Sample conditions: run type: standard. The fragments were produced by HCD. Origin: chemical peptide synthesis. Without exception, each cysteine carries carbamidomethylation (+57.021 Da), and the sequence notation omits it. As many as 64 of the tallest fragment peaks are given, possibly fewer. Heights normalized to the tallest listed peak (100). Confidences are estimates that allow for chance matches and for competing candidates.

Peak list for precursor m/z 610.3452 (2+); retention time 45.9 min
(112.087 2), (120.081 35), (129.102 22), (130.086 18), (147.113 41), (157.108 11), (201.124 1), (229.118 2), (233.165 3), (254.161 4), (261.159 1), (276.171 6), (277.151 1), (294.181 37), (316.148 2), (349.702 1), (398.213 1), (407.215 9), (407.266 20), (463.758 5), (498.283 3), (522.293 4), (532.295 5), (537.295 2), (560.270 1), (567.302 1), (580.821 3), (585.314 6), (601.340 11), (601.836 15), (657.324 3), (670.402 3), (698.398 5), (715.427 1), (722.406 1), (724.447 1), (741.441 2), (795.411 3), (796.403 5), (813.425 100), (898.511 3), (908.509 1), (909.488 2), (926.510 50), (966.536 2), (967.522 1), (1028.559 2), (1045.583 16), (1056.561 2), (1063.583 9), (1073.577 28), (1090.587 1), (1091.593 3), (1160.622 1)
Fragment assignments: Imm-R-NH3 at 112.087 | Imm-F at 120.081 | y1-H2O at 129.102 | y1-NH3 at 130.086 | y1 at 147.113 | internal SI at 201.124 | internal ID at 229.118 | internal LF-CO at 233.165 | b2 at 254.161 | internal LF at 261.159 | y2-H2O at 276.171 | y2 at 294.181 | internal SID at 316.148 | b6 2+ at 349.702 | b7-H2O 2+ at 398.213 | b7 2+ at 407.215 | y3 at 407.266 | b8 2+ at 463.758 | b4 at 498.283 | y4 at 522.293 | y9 2+ at 532.295 | b9 2+ at 537.295 | internal PFSID at 560.270 | b5-H2O at 567.302 | b5 at 585.314 | parent-H2O 2+ at 601.340 | parent-NH3 2+ at 601.836 | internal PPFSID at 657.324 | a6 at 670.402 | b6 at 698.398 | y6 at 722.406 | b7-H2O at 795.411 | b7-NH3 at 796.403 | b7 at 813.425 | a8 at 898.511 | b8-NH3 at 909.488 | b8 at 926.510 | y8 at 966.536 | a9 at 1045.583 | b9-NH3 at 1056.561 | y9 at 1063.583 | b9 at 1073.577
Call: RPPFSIDLFK, near certain
Mods: none
Molecular formula: C59H90N14O14
Matched intensity: 94%
Bond coverage: 8 of 9
Residues the ladder does not order: P3-F4